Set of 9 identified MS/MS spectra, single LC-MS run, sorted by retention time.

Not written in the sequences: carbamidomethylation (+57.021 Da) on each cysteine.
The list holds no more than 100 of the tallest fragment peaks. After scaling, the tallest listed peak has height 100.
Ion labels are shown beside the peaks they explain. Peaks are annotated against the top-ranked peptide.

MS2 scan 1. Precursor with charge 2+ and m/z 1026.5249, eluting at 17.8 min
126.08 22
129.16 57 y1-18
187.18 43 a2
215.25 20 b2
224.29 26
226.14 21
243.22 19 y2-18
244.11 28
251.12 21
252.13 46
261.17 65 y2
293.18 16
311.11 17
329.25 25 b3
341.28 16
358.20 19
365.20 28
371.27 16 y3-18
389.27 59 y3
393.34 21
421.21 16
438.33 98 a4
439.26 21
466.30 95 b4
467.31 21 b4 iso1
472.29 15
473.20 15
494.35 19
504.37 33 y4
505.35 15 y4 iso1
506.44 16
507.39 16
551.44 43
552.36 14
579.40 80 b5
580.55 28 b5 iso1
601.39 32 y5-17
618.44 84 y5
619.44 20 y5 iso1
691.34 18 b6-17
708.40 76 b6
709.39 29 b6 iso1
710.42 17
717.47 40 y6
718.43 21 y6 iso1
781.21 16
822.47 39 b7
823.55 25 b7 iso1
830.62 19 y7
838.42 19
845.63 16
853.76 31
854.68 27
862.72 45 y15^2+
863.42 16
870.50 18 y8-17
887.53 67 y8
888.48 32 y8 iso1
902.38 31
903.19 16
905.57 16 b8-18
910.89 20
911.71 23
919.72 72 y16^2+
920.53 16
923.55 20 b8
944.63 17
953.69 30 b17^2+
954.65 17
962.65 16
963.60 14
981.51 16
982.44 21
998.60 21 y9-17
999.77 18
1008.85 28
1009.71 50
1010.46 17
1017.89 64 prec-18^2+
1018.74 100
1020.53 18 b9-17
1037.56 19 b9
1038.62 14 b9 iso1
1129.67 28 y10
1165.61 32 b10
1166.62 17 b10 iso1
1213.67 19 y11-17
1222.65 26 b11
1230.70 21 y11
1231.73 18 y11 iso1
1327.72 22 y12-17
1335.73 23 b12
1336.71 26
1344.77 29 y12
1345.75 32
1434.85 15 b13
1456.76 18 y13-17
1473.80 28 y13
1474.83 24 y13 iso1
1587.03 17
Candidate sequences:
* TINHLENTNQGLVNDKNK [confident, 99%]
Theoretical neutral mass: 2051.0396 Da
Measured neutral mass: 2051.035 Da

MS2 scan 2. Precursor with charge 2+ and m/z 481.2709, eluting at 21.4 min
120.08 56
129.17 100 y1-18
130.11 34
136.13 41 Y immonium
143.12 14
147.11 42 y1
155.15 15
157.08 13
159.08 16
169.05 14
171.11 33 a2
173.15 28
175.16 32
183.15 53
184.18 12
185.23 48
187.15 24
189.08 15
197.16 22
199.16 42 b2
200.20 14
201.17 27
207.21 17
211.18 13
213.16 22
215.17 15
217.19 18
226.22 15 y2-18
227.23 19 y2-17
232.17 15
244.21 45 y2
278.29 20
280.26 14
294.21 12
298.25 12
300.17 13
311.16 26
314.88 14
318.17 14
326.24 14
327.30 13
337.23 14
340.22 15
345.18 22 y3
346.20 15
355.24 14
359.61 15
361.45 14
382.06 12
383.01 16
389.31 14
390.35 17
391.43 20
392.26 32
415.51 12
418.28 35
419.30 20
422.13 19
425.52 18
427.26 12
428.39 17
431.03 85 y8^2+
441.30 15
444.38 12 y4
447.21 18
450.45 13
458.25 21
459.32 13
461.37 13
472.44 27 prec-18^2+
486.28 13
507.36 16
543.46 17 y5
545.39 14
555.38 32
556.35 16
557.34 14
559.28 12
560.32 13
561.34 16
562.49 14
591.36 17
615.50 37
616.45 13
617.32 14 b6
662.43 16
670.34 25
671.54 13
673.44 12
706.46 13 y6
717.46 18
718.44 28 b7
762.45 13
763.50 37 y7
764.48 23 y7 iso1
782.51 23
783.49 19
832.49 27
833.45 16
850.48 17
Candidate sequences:
* TPGYVVTPK [confident, 99%]
Theoretical neutral mass: 960.5280 Da
Measured neutral mass: 960.527 Da

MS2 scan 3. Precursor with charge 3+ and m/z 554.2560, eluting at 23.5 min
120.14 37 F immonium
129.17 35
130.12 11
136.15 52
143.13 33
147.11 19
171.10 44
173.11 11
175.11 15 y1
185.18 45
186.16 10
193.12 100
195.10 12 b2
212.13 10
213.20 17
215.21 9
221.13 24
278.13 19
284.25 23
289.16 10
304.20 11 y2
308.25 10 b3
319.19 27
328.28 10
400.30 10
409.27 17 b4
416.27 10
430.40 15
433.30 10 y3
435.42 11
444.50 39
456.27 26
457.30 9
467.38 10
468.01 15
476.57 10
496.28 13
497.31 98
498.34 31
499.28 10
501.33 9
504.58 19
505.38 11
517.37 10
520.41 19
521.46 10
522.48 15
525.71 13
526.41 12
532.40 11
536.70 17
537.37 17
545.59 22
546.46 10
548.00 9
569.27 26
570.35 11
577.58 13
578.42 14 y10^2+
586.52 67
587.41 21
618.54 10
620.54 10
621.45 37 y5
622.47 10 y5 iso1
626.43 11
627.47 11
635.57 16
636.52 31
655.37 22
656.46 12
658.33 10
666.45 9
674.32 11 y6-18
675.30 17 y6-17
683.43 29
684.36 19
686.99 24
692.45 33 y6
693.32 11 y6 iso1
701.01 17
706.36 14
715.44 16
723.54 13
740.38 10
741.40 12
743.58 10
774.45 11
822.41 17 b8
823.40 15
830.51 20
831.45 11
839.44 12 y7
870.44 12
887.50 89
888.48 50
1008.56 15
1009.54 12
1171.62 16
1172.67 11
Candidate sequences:
* GHLTPNSDFATSEER [confident, 99%]
Theoretical neutral mass: 1659.7489 Da
Measured neutral mass: 1659.746 Da

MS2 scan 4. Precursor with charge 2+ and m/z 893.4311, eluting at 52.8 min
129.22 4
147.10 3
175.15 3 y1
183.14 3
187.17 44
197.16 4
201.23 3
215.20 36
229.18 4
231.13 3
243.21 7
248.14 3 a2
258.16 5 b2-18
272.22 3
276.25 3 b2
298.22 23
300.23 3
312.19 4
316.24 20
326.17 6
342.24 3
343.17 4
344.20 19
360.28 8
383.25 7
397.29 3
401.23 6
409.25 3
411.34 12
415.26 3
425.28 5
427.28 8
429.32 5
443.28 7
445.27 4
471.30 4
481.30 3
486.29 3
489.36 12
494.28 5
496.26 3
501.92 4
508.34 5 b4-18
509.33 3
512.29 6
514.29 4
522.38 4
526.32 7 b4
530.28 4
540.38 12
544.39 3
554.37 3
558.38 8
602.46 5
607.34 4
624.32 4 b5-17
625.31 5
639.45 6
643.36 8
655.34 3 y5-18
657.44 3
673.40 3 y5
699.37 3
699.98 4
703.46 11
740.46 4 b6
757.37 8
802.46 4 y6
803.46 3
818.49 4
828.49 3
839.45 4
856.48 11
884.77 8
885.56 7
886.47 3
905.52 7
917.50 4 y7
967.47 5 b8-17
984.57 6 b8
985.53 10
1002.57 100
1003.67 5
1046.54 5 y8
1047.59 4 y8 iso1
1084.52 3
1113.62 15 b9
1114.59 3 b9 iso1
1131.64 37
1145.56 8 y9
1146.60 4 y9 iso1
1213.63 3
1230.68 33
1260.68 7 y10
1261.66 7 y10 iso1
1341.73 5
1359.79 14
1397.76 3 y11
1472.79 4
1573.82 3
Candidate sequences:
* QFLHDVEDEQAWIR [probable, 90%]
Theoretical neutral mass: 1784.8482 Da
Measured neutral mass: 1784.848 Da

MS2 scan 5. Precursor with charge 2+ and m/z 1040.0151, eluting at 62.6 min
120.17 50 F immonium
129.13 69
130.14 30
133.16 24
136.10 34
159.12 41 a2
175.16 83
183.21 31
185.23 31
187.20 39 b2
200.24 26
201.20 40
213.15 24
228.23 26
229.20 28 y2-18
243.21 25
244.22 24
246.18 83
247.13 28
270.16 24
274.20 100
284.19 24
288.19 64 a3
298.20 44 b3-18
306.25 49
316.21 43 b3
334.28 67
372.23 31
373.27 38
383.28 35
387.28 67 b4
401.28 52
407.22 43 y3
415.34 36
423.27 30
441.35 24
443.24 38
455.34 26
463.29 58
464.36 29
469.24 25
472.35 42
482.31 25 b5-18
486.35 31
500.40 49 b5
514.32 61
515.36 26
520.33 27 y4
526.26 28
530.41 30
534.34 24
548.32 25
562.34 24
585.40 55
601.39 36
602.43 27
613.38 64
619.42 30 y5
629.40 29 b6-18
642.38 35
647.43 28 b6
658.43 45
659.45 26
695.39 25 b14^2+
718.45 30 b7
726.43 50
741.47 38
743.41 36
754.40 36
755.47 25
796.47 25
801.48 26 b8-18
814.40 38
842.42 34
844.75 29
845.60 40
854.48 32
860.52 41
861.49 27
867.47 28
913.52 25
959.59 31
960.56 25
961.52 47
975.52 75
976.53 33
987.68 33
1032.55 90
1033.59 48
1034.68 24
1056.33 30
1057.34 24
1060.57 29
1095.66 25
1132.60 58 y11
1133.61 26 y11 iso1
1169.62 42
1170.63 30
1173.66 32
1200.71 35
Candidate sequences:
* VSEALFATKPGCGAAVLCLD [confident, 99%]
Theoretical neutral mass: 2078.0176 Da
Measured neutral mass: 2078.016 Da

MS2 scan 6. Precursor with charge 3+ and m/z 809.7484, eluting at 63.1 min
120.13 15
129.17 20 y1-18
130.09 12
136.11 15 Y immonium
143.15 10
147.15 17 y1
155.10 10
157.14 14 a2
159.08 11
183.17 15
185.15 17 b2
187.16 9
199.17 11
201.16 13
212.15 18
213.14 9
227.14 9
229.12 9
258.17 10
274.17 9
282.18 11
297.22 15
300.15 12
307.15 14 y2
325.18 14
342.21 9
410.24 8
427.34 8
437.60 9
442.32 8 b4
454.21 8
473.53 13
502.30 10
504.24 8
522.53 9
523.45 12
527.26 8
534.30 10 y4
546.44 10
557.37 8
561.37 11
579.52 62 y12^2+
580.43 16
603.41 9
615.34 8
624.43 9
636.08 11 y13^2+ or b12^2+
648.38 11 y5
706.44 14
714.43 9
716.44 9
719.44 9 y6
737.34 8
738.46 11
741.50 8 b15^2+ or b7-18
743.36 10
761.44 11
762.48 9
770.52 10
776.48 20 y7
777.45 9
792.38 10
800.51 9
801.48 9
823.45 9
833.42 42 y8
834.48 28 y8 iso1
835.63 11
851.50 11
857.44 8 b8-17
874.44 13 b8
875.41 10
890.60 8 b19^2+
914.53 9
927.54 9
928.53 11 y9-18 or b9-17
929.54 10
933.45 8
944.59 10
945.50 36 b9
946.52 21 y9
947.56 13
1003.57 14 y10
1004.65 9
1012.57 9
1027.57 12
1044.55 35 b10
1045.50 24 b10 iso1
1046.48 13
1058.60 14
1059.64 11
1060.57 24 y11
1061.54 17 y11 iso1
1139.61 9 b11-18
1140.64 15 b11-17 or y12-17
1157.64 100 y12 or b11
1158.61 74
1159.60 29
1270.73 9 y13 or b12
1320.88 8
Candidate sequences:
* AIEQGPYDAVILPGGLGGANNLCK [confident, 99%]
Theoretical neutral mass: 2426.2264 Da
Measured neutral mass: 2426.223 Da

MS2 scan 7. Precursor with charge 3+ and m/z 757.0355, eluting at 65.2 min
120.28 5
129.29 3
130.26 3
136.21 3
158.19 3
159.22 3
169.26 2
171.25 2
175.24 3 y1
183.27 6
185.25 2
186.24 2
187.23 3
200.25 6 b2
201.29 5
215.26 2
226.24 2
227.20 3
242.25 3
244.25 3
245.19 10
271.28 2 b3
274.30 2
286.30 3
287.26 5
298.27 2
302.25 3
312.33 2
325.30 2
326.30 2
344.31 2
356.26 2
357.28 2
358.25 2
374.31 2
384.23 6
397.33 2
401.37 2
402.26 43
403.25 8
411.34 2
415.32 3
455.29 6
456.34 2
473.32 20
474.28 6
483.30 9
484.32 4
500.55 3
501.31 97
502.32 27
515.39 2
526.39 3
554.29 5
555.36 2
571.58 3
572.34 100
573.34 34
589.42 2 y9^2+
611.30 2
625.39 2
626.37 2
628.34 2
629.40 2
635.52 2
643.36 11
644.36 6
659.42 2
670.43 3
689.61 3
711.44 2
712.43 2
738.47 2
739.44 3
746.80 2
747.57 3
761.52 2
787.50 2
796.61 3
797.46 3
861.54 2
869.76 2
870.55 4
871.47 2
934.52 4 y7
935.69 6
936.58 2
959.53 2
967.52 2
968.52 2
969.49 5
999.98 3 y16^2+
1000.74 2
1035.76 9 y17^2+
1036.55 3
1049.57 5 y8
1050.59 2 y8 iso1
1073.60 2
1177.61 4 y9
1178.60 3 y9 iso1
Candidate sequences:
* AQAEMFVDSIKDFQNELQR [probable, 90%]
Theoretical neutral mass: 2268.0845 Da
Measured neutral mass: 2268.085 Da

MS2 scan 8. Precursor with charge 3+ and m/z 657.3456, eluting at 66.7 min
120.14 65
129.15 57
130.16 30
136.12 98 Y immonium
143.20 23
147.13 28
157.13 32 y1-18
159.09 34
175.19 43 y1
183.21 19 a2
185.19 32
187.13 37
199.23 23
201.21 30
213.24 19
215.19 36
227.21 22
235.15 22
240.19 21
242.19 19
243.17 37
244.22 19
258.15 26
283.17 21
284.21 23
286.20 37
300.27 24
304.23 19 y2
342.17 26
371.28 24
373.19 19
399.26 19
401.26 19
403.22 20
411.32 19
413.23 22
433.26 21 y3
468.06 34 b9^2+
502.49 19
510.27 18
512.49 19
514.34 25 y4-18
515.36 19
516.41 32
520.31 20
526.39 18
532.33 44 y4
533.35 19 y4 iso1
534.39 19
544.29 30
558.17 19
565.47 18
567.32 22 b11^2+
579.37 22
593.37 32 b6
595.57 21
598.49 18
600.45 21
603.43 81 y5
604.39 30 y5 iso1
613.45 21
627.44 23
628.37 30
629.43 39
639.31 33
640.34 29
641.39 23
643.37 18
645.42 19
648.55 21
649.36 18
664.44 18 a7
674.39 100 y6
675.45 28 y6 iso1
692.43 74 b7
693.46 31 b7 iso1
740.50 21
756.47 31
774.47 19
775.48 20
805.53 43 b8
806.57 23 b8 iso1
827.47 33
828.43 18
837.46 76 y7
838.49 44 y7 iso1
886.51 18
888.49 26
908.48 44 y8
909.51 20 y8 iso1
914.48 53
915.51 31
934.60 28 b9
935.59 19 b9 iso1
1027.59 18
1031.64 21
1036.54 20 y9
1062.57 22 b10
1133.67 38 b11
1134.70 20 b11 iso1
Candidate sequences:
* LPEGPVVLEQAYAAVEER [confident, 98%]
Theoretical neutral mass: 1969.0157 Da
Measured neutral mass: 1969.015 Da

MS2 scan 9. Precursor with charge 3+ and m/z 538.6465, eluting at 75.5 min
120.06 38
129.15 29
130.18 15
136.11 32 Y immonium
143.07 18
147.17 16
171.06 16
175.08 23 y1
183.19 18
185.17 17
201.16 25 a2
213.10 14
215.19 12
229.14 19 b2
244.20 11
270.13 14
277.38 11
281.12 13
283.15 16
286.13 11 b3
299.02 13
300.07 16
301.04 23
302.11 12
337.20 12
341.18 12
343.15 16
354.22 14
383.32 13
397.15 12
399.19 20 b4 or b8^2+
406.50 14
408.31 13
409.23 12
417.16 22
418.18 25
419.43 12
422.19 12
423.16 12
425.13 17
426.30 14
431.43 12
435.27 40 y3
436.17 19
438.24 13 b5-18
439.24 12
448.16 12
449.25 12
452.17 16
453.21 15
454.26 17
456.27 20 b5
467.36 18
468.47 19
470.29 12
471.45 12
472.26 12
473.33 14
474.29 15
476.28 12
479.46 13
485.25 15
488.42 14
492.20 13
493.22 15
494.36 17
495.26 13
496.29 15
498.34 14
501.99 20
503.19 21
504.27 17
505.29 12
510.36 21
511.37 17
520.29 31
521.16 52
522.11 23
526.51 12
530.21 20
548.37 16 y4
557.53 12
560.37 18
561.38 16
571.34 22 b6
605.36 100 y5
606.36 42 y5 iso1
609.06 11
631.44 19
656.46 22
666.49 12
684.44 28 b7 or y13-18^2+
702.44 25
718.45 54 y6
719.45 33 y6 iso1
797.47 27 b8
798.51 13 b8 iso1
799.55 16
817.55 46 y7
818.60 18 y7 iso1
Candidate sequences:
* VEGIGDLIVLGLPYR [confident, 99%]
Theoretical neutral mass: 1612.9188 Da
Measured neutral mass: 1612.918 Da

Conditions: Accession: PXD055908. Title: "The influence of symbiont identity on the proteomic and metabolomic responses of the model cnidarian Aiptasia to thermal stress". Sample origin: Exaiptasia diaphana. Experimental condition: material: host tissue fraction (symbionts removed). The digesting enzyme was trypsin. Mass spectrometer: Orbitrap Fusion Lumos. Fragmentation method: HCD. Low-resolution MS/MS; allow 0.5 m/z on fragment masses.